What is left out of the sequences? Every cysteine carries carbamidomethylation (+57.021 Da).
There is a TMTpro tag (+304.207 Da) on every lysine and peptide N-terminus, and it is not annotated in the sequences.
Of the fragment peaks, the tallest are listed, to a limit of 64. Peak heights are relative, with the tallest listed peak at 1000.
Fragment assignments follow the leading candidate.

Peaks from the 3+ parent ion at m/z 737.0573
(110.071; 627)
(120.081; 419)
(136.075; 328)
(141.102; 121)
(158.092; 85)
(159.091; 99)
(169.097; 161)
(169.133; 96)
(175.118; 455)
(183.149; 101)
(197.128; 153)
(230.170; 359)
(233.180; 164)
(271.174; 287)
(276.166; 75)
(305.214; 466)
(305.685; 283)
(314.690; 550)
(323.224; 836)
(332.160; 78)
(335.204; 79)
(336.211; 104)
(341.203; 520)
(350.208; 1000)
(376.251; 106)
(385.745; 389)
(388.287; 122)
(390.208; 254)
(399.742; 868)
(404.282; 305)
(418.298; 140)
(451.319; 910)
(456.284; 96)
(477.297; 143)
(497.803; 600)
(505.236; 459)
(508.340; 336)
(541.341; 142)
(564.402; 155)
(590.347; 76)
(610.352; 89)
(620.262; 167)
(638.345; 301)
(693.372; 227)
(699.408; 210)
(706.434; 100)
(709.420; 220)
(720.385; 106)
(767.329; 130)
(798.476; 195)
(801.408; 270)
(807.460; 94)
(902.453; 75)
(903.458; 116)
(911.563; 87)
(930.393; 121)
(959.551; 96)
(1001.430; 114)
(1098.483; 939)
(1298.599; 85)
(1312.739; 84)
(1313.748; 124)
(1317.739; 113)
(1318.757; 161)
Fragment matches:
ion	m/z
y1 +R	175.118
y3 +SQ	390.208
y4 +D	505.236
y5 +N[Deamidated]	620.262
y6 +F	767.329
y7 +Y	930.393
y8 +A	1001.430
y9 +P	1098.483
y11 +TV	1298.599
b1 +V	404.282
b2 +H	541.341
b2++	271.174
b3++ +S	314.690
b4 +A	699.408
b4++	350.208
b5 +V	798.476
b5++	399.742
b6 +I	911.563
b6++	456.284
y1-NH3	158.092
b3-H2O++	305.685
b4-H2O++	341.203
b7-H2O++	497.803
internal PA-CO	141.102
internal PA	169.097
internal VP-CO	169.133
internal VP	197.128
internal PAY	332.160
imm(H)	110.071
imm(F)	120.081
imm(Y)	136.075
cleaved tag	305.214
Likeliest peptide: VHSAVITVPAYFN[Deamidated]DSQR
Est. probability: 99%
Modified residues: deamidation on N13
Chemical formula: C93[13C]7H154N24[15N]2O30
Theoretical neutral mass: 2208.1500 Da
Precursor error: +0.0 ppm
Backbone bonds with an ion: 14 of 16
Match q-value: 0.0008
Organism: Homo sapiens

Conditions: The sample was prepared from Homo sapiens. Cleavage enzyme: trypsin. How were the spectra acquired? On Orbitrap Exploris 480, using HCD.